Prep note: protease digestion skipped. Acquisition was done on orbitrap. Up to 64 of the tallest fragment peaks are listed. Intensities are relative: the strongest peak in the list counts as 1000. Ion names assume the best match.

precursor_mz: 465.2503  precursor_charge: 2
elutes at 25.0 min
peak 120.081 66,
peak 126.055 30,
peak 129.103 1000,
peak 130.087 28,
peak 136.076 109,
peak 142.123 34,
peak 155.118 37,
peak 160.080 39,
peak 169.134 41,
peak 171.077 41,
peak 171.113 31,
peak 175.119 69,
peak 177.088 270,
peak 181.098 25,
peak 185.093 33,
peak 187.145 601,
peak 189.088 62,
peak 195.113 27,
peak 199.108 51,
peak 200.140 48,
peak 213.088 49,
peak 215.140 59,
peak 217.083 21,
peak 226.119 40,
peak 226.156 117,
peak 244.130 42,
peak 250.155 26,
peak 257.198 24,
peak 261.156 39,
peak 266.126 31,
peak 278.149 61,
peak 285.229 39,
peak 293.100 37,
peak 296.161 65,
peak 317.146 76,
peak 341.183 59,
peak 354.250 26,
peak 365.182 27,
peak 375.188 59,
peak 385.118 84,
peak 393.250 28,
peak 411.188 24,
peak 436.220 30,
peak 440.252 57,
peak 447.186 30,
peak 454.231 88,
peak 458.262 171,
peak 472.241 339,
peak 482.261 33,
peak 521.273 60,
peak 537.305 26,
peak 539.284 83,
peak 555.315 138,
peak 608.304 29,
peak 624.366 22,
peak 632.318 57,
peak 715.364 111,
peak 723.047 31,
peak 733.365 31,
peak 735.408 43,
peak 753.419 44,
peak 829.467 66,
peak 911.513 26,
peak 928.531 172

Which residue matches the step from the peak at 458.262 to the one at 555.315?
The difference is 97.053, which corresponds to proline (P), residue mass 97.053.

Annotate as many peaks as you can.
y2 at 177.088 | y4 at 375.188 | y5 at 472.241 | y7 at 715.364 | b2 at 215.140 | b4 at 458.262 | b5 at 555.315 | b7 at 753.419 | y5-H2O at 454.231 | b4-H2O at 440.252 | b5-H2O at 537.305 | b7-H2O at 735.408 | a2 at 187.145 | int(PPT-H2O) at 278.149 | int(PPT) at 296.161 | int(KDP) at 341.183 | int(DPPT) at 411.188

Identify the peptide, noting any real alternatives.
TIKDPPTSA
Posterior probability: 0.99

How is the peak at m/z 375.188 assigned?
The annotation at m/z 375.188 is y4, which stands for the last 4 residues (PTSA), charge 1+.

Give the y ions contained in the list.
y2, y4, y5 and y7.

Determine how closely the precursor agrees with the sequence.
The error is -0.6 ppm, given a calculated m/z of 465.2506.